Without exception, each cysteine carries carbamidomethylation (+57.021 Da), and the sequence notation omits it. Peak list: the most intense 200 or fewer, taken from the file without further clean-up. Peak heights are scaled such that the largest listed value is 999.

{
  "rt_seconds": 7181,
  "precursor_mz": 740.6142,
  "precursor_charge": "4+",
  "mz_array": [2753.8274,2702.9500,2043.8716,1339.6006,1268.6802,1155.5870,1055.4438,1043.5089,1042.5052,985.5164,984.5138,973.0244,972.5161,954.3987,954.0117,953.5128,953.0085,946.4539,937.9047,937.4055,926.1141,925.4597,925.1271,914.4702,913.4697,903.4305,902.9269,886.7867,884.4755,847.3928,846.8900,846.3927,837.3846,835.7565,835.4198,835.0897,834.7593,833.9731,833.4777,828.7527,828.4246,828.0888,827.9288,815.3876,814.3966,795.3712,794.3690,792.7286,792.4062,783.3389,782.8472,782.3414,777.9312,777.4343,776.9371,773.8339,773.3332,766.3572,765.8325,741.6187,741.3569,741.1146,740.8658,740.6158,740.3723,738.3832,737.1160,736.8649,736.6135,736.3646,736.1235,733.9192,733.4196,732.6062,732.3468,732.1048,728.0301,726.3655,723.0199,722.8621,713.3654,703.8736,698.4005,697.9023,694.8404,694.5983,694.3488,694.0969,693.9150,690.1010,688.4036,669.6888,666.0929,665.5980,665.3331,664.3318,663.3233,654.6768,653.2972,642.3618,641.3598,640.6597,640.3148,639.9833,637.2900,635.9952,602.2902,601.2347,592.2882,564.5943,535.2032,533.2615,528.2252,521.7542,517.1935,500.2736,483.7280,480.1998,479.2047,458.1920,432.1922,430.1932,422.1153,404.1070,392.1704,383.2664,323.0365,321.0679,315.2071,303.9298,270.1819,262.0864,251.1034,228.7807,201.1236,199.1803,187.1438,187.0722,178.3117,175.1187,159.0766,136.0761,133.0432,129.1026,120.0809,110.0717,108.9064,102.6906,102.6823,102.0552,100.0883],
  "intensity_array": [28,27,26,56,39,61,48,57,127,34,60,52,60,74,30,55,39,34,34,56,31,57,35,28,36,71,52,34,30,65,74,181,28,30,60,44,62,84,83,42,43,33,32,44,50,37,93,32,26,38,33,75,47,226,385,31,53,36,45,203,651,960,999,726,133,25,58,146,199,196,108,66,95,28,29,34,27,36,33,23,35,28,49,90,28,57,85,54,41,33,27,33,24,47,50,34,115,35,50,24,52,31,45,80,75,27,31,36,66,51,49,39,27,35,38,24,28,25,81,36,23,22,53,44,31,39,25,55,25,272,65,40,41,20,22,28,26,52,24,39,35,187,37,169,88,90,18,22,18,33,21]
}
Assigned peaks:
175.1187 y1+
392.1704 y3+
479.2047 y4+
592.2882 y5+
663.3233 y6+
794.3690 y7+
954.3987 y8+
1055.4438 y9+
528.2252 y9++
653.2972 y11++
782.3414 y13++
846.3927 y14++
564.5943 y14+++
902.9269 y15++
602.2902 y15+++
639.9833 y16+++
834.7593 y21+++
886.7867 y23+++
925.1271 y24+++
694.0969 y24++++
187.0722 b2+
458.1920 b5+
814.3966 b8+
1042.5052 b10+
521.7542 b10++
1155.5870 b11+
1268.6802 b12+
827.9288 b15++
884.4755 b16++
953.0085 b17++
773.3332 y13-H2O++
837.3846 y14-H2O++
159.0766 a2+
430.1932 a5+
736.3646 precursor-NH3++++
740.6158 precursor++++
500.2736 int. LKEE
102.0552 E immonium
110.0717 H immonium
133.0432 C(cam) immonium
640.3148 y16+++ iso1
664.3318 y6+ iso1
694.3488 y24++++ iso1
694.5983 y24++++ iso2
736.6135 precursor-NH3++++ iso1
736.8649 precursor-NH3++++ iso2
737.1160 precursor-NH3++++ iso3
740.8658 precursor++++ iso1
741.1146 precursor++++ iso2
773.8339 y13-H2O++ iso1
782.8472 y13++ iso1
795.3712 y7+ iso1
828.4246 b15++ iso1
835.0897 y21+++ iso1
835.4198 y21+++ iso2
835.7565 y21+++ iso3
846.8900 y14++ iso1
847.3928 y14++ iso2
903.4305 y15++ iso1
925.4597 y24+++ iso1
953.5128 b17++ iso1
954.0117 b17++ iso2
1043.5089 b10+ iso1
Ranked matches:
#1 GEDGVKEVLDILKEELHTCMALSGCR: 99%
Molecular formula: C123H207N35O43S3 | Theoretical neutral mass: 2958.4249 Da | Mass error: +0.9 ppm | Intensity explained: 54% | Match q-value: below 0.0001 | From protein: 2-Hydroxyacid oxidase 2 (Hao2, Q9NYQ2) | Species: Mus musculus | Precursor neutral mass: 2958.428 Da

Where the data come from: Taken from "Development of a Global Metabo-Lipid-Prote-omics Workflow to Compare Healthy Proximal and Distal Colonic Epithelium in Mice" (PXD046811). The sample derives from Mus musculus. Experimental condition: genotype: wild type; health: healthy. The proteins were cleaved with trypsin. Fragmentation was carried out by HCD, with Q Exactive HF-X as the instrument.